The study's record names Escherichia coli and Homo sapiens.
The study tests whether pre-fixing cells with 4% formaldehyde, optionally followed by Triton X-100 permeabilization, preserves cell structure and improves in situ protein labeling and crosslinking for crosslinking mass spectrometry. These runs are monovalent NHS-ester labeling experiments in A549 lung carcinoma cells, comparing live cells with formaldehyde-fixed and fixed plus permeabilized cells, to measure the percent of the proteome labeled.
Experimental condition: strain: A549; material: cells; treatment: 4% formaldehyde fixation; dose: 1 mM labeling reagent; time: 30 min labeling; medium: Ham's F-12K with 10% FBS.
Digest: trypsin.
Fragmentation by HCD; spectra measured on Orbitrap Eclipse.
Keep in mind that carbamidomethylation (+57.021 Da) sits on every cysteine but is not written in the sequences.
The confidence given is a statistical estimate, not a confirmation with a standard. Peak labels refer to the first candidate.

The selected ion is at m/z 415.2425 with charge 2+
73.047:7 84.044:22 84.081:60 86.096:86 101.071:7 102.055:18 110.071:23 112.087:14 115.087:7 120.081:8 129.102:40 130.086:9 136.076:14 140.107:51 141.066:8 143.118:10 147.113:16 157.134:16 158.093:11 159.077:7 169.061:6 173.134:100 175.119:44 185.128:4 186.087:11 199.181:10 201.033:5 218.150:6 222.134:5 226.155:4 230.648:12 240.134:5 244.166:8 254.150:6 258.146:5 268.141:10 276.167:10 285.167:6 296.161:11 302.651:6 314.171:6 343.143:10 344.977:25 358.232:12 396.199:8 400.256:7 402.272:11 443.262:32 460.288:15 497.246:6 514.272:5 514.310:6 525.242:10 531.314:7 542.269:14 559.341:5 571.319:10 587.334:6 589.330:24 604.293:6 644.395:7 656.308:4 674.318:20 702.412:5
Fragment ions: 147.113 is y1, 218.150 is y2, 402.272 is y3, 531.314 is y4, 644.395 is y5, 186.087 is b2, 129.102 is y1-H2O, 130.086 is y1-NH3, 169.061 is b2-NH3, 158.093 is a2, 84.044 is E-H2O immonium, 84.081 is K-NH3 immonium, 86.096 is L/I immonium, 102.055 is E immonium
Best hit: ANLEK[Propionyl]AK
Chance of being right: 0.75
Other possibilities: none
Measured neutral mass: 828.470 Da